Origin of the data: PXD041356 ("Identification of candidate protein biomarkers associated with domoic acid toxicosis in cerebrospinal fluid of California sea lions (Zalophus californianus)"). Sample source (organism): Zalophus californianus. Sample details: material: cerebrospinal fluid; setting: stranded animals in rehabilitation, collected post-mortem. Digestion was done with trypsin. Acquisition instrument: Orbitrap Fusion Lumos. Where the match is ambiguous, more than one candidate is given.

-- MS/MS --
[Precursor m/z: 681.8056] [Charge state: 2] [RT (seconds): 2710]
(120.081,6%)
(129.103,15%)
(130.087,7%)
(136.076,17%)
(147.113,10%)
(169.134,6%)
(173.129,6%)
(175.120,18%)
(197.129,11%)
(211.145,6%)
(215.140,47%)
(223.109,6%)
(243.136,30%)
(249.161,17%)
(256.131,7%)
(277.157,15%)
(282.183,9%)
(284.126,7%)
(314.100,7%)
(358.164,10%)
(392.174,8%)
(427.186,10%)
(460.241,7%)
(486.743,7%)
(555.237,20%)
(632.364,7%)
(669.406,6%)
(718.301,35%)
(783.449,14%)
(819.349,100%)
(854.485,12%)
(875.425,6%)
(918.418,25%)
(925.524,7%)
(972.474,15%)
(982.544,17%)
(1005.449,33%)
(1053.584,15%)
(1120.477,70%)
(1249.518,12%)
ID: LEDSVTYYCNR [99%]
Chemical formula: C58H87N15O21S
Calculated mass: 1361.5922 Da
Mass error: +3.3 ppm
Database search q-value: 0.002
From protein: Complement factor B (CFB, A0A6J2DV32)
Location: 183-193
Organism: Zalophus californianus
Order taken from the database: C9-N10
Fragment ions:
- 175.12: y1
- 392.17: y3
- 555.24: y4
- 718.30: y5
- 819.35: y6
- 918.42: y7
- 1005.45: y8
- 1120.48: y9
- 1249.52: y10
- 243.14: b2
- 358.16: b3
- 427.19: b4-H2O
- 215.14: a2
- 136.08: Imm-Y